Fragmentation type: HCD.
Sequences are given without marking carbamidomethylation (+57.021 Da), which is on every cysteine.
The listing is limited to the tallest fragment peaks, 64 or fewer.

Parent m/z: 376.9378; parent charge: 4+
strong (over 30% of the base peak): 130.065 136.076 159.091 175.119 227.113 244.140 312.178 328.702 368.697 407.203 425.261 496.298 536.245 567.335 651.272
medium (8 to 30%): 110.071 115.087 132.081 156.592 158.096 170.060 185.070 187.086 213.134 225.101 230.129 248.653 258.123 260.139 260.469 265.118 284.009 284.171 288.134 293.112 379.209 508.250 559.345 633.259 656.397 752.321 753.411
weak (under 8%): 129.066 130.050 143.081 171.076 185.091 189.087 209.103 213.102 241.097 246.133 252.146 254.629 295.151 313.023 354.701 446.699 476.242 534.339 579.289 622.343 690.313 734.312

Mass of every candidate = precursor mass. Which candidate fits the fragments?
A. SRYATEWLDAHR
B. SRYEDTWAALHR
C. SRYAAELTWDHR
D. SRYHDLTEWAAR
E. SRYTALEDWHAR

B. How many b and y ions match? 6 for A, 15 for B, 5 for C, 3 for D and 6 for E.

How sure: almost certain, 99%
Peak assignments:
110.07,Imm-H
115.09,internal AA-CO
136.08,Imm-Y
143.08,internal AA
156.59,y2 2+
159.09,Imm-W
175.12,y1
213.13,y3 2+
227.11,b2-NH3
230.13,internal WA-CO
244.14,b2
248.65,y4 2+
258.12,internal WA
260.14,internal TW-CO
265.12,internal YE-CO
284.17,y5 2+
288.13,internal TW
293.11,internal YE
295.15,y2-NH3
312.18,y2
368.70,y6-NH3 2+
379.21,a3
407.20,b3
425.26,y3
476.24,y8-H2O 2+
496.30,y4
508.25,a4
536.25,b4
567.34,y5
633.26,b5-H2O
651.27,b5
734.31,b6-H2O
752.32,b6
753.41,y6